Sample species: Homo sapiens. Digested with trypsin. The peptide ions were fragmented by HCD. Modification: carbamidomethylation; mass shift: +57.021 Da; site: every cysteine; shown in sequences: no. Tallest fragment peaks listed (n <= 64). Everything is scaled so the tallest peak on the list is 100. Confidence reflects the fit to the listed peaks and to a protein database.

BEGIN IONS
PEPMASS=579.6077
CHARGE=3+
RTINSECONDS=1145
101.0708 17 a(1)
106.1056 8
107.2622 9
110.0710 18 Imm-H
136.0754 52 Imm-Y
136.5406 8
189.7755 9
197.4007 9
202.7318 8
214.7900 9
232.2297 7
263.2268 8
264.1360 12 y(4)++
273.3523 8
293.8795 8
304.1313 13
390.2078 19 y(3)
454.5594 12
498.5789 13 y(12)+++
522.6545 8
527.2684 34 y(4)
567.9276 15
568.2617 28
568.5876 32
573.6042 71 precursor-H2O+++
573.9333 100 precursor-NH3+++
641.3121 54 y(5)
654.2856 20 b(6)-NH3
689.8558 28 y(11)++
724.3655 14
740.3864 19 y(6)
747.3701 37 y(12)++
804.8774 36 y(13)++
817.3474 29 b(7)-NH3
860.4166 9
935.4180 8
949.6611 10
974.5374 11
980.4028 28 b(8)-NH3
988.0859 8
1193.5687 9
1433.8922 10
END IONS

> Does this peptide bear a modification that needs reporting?
Yes. Modification entry: deamidation on N3.

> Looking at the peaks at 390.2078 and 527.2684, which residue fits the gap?
The residue mass of histidine (H) is 137.0589, which matches the gap of 137.0606.

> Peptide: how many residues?
Peptide length = 14 residues.

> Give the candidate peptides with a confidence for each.
QDN[Deamidated]GRVYYVNHNTR, almost certain, 99%